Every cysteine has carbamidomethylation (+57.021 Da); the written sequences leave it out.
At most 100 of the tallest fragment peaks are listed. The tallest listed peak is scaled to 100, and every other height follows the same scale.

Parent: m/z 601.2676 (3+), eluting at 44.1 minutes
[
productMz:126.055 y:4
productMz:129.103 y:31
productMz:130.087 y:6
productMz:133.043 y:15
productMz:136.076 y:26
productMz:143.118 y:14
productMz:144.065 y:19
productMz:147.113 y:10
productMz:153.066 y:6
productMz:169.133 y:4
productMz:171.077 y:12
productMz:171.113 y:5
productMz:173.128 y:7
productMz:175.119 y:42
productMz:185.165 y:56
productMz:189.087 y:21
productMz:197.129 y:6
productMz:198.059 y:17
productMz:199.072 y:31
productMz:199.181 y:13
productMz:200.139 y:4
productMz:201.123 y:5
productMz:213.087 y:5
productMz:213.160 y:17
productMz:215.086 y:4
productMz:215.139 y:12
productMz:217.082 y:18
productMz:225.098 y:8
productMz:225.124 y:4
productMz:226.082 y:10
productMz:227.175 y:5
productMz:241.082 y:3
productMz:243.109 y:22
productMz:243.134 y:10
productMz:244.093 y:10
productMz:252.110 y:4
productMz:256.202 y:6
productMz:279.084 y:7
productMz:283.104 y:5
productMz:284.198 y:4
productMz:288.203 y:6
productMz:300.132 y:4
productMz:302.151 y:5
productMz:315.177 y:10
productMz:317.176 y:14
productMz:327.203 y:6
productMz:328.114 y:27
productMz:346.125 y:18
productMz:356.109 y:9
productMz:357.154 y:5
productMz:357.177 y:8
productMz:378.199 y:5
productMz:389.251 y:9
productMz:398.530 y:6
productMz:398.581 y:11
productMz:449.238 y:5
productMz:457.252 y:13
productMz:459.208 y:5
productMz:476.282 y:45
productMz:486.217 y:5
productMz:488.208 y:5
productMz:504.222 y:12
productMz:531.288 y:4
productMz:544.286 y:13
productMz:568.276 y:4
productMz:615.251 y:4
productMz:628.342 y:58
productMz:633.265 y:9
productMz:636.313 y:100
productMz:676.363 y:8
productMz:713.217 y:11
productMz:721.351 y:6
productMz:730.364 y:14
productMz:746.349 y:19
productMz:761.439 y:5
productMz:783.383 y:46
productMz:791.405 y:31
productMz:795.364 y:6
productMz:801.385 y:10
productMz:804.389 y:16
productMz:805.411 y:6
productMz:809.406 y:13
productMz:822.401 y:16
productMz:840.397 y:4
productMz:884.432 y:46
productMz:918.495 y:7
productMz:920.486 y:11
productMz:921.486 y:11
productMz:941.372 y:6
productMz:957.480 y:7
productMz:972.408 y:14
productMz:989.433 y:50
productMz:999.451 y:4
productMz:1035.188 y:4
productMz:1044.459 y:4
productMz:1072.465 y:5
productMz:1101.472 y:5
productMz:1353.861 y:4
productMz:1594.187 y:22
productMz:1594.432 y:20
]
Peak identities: 636.313 [y5] | 783.383 [y6] | 884.432 [y7] | 476.282 [y4] | 175.119 [y1] | 199.072 [b2-H2O] | 328.114 [b3-H2O] | 189.087 [a2] | 217.082 [b2] | 346.125 [b3] | 133.043 [C(cam) immonium] | 389.251 [y3] | 288.203 [y2] | 459.208 [b4] | 1101.472 [y9] | 1044.459 [y8] | 300.132 [int QNG]
Best match: DTEIQNGCTFCSTIR
Posterior probability: 0.99
Calculated mass: 1800.7771 Da | Error: +2.2 ppm | Explained intensity: 33% | Protein: UPAR/Ly6 domain-containing protein (A0A3Q0KD07) | Species: Schistosoma mansoni | Precursor neutral mass: 1800.781 Da | Residues whose order the peaks leave open: D1-T2, Q5-N6
Further peaks fit a co-eluting peptide: M(+15.99)MLMNIASSGK (2+, m/z 599.79): 147.113 [y1] | 279.084 [b2] | 378.199 [y4] | 449.238 [y5] | 676.363 [y7] | 920.486 [y9]

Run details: Sample species: Schistosoma mansoni. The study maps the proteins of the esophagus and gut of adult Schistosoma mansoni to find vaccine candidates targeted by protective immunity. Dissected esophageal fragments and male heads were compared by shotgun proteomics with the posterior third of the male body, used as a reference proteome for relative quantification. Experimental condition: material: esophageal fragment; time: adult, 45 days after mouse infection. Digested with trypsin.